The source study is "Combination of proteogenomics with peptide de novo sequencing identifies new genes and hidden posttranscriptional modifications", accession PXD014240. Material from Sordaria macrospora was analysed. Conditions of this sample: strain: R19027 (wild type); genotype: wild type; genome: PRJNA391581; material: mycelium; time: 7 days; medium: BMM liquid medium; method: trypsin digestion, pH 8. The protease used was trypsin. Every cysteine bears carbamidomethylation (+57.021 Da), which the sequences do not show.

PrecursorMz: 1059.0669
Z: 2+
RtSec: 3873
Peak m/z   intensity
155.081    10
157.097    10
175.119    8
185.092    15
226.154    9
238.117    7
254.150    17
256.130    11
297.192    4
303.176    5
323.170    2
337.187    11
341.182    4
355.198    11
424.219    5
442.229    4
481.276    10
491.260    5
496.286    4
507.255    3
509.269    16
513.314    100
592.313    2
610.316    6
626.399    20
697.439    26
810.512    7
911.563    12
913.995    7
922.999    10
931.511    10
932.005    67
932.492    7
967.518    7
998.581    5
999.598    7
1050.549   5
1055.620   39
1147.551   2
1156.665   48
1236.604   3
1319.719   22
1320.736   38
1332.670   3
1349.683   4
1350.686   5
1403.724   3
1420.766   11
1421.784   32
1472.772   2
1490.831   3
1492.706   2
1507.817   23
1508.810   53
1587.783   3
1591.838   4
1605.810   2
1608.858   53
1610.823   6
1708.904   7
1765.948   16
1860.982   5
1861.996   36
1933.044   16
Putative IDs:
1. SPAPGVTSTYTGSTIALPIQR (99%)
Modified residues: none
Elemental formula: C93H153N25O31
Calculated mass: 2116.1164 Da
Precursor error: +1.3 ppm
Cleavages seen: 16 of 20
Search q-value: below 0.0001
From protein: non-specific serine/threonine protein kinase (SMACR_08843, A0A8S8ZHF6)
Protein positions: 55-75
Neutral mass: 2116.119 Da
Fragment annotation:
513.314 → y4
1608.858 → y15
1156.665 → y11
1055.620 → y10
1861.996 → y18
697.439 → y6
1507.817 → y14
1319.719 → y12
626.399 → y5
254.150 → internal-PGV
509.269 → b6
1933.044 → y19
185.092 → b2
911.563 → y8
256.130 → b3
355.198 → internal-PGVT
1420.766 → y13
922.999 → y18-NH3^2
931.511 → y18^2
155.081 → internal-PG
481.276 → a6
157.097 → a2
175.119 → y1
810.512 → y7
238.117 → b3-H2O
610.316 → b7
1050.549 → precursor-NH3^2
303.176 → y2
998.581 → y9
491.260 → b6-H2O
1591.838 → y15-NH3
442.229 → internal-PGVTS
496.286 → y4-NH3
323.170 → internal-PAPG
592.313 → b7-H2O